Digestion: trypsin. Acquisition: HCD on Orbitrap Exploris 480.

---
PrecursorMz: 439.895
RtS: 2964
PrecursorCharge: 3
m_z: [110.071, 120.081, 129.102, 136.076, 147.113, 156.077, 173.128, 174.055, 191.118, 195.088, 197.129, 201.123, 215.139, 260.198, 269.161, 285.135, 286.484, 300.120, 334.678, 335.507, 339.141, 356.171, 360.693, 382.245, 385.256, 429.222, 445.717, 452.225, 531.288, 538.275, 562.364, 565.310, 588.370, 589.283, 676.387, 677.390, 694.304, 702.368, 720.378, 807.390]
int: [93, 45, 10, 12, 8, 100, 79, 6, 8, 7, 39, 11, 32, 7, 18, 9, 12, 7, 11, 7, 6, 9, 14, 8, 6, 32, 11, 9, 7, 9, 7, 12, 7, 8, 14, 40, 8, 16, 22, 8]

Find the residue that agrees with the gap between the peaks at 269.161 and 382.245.
The observed gap, 113.084, agrees with the residue mass of leucine or isoleucine (L/I), 113.084.

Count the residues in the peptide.
A total of 12 residues.

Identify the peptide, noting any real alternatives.
* ELAFHGSGHLLH, 0.98

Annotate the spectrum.
imm(H)	110.071
imm(F)	120.081
y1+	156.077
int. HG	195.088
a2+	215.139
y2+	269.161
int. FH	285.135
y9+++	335.507
int. HGSG	339.141
int. AFH	356.171
y7++	360.693
y3+	382.245
y8++	429.222
y10++	538.275
y7-H2O+	702.368
y7+	720.378